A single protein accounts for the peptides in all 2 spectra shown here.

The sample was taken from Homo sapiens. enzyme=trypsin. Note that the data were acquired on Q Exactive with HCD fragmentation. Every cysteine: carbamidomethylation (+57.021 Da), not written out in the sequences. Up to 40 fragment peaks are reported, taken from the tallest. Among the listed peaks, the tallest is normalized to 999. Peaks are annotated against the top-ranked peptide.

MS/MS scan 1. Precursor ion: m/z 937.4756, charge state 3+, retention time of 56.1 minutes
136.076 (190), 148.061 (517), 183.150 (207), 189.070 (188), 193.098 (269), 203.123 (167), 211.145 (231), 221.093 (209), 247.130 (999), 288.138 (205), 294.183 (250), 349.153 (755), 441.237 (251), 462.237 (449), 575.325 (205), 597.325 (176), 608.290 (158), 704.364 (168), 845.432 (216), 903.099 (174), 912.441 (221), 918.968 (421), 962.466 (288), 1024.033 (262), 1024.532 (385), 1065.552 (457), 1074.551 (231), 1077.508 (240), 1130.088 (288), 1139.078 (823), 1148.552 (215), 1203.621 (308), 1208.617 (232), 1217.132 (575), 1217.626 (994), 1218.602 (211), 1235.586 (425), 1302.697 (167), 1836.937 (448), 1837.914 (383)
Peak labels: 148.06 [y1], 247.13 [y2], 221.09 [b2], 349.15 [b3], 462.24 [b4], 575.33 [b5], 704.36 [b6], 1203.62 [b10], 1302.70 [b11], 845.43 [b14++], 1836.94 [b15], 918.97 [b15++], 1024.03 [b17++], 1074.55 [b18++], 1139.08 [b19++], 1217.13 [b21++], 1065.55 [b18-H2O++], 1130.09 [b19-H2O++], 1208.62 [b21-NH3++], 193.10 [a2], 183.15 [int. PL-CO], 189.07 [int. GM], 211.15 [int. PL], 288.14 [int. VGM], 441.24 [int. PLTE], 597.33 [int. PLTEVG], 136.08 [Imm-Y], 1024.53 [b17++ iso1], 1217.63 [b21++ iso1]
Match: GYQLLEEEKIVSHYFPLTEVGMVE (secure, 99%)

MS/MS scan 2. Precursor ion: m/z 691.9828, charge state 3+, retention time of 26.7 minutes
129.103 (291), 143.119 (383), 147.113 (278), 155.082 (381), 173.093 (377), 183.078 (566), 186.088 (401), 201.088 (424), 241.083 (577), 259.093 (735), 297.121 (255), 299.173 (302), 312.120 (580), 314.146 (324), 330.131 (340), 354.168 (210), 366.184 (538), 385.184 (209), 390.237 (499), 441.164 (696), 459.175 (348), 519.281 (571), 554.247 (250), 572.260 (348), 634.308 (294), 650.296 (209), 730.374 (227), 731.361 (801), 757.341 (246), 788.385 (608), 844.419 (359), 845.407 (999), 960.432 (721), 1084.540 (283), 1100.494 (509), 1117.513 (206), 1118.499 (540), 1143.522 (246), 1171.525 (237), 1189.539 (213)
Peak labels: 147.11 [y1], 390.24 [y4], 519.28 [y5], 634.31 [y6], 731.36 [y7], 366.18 [y7++], 788.39 [y8], 845.41 [y9], 960.43 [y10], 1118.50 [y12], 1189.54 [y13], 201.09 [b2], 330.13 [b3], 459.18 [b4], 572.26 [b5], 757.34 [b7], 129.10 [y1-H2O], 1100.49 [y12-H2O], 1171.53 [y13-H2O], 650.30 [y14-H2O++], 183.08 [b2-H2O], 312.12 [b3-H2O], 441.16 [b4-H2O], 554.25 [b5-H2O], 173.09 [a2], 155.08 [int. GP], 186.09 [int. GQ], 241.08 [int. EE-H2O], 259.09 [int. EE], 299.17 [int. LGQ], 314.15 [int. GQQ], 385.18 [int. GQQA]
Match: EAEELGQQAGTN[+0.9840]GGPDQ[+0.9840]GSVK (secure, 99%)

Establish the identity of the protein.
Gap junction alpha-8 protein (GJA8, P48165).

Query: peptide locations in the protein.
EAEELGQQAGTNGGPDQGSVK (110-130), GYQLLEEEKIVSHYFPLTEVGMVE (265-288).

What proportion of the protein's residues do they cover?
The peptides include 45 of the 433 residues of the protein (10%).